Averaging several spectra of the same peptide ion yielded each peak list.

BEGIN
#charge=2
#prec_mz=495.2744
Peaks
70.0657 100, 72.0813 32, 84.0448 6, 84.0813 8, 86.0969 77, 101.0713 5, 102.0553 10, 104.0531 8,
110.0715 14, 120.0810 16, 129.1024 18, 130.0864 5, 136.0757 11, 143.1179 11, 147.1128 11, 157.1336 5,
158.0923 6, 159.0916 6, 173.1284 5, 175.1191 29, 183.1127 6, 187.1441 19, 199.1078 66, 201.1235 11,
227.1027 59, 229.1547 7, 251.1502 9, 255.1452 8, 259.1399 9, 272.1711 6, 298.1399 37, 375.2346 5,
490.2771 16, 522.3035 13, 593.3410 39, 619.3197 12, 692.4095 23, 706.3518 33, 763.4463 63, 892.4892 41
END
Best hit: PEAVAFVTR
Estimated confidence: high, 99%
Modifications: none | Calculated monoisotopic mass: 988.5342 Da | Share of listed intensity explained: 67% | Source protein: 2-oxoglutarate dehydrogenase E1 component (sucA, P0AFG3) | Location: 427-435 | Taxon: Escherichia coli | Order not fixed by the main ion series: V7-T8
Peak assignments: [(175.1191, "y1"), (375.2346, "y3"), (522.3035, "y4"), (593.3410, "y5"), (692.4095, "y6"), (763.4463, "y7"), (892.4892, "y8"), (227.1027, "b2"), (298.1399, "b3"), (158.0923, "y1-NH3"), (259.1399, "y2-NH3"), (199.1078, "a2"), (173.1284, "internal-VT-CO"), (183.1127, "internal-VT-H2O"), (201.1235, "internal-VT"), (70.0657, "imm(P)"), (72.0813, "imm(V)"), (84.0448, "imm(E-H2O)"), (102.0553, "imm(E)"), (120.0810, "imm(F)")]

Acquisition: Sample organism: Escherichia coli. The technique used to fragment the peptides was HCD.